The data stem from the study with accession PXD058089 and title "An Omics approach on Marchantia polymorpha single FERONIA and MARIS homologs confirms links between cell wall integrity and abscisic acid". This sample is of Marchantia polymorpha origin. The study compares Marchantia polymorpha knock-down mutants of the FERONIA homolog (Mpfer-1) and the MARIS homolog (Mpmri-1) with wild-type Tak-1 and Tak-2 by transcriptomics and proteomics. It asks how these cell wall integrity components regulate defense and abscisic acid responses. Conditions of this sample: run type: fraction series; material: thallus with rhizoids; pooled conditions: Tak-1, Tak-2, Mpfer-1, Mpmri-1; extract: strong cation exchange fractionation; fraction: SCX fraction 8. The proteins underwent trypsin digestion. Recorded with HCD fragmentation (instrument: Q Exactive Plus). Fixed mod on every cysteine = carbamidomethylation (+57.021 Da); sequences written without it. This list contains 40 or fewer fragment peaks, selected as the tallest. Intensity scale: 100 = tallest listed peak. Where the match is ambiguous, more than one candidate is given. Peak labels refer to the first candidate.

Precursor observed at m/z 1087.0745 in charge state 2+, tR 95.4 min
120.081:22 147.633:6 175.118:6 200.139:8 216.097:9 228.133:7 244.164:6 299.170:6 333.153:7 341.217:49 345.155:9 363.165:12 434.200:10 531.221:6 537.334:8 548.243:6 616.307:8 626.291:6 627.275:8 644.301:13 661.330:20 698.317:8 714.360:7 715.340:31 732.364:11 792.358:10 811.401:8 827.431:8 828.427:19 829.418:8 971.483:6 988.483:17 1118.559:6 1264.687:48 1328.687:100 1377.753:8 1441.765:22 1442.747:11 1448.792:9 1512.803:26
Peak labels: 244.16 [y2 +PK]; 341.22 [y3 +P]; 537.33 [y5 +PV]; 971.48 [y9]; 1118.56 [y10 +F]; 1328.69 [y12 +PL]; 1441.77 [y13 +L]; 1512.80 [y14 +A]; 216.10 [b2 +NT]; 363.17 [b3 +F]; 434.20 [b4 +A]; 548.24 [b5 +N]; 661.33 [b6 +L]; 732.36 [b7 +A]; 1264.69 [y12-CH4SO]; 345.16 [b3-H2O]; 531.22 [b5-NH3]; 644.30 [b6-NH3]; 714.36 [b7-H2O]; 715.34 [b7-NH3]; 827.43 [b8-H2O]; 828.43 [b8-NH3]; 200.14 [int NL-CO]; 228.13 [int NL]; 299.17 [int ANL]; 333.15 [int FAN]; 120.08 [imm. F]
Likeliest peptide: NTFANLALPLFSM[Oxidation]AEPVPPK (prob. 99%)
Mods: oxidation on M13
Bond coverage: 12 of 19
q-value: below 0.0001
Species: Marchantia polymorpha
Measured neutral mass: 2172.134 Da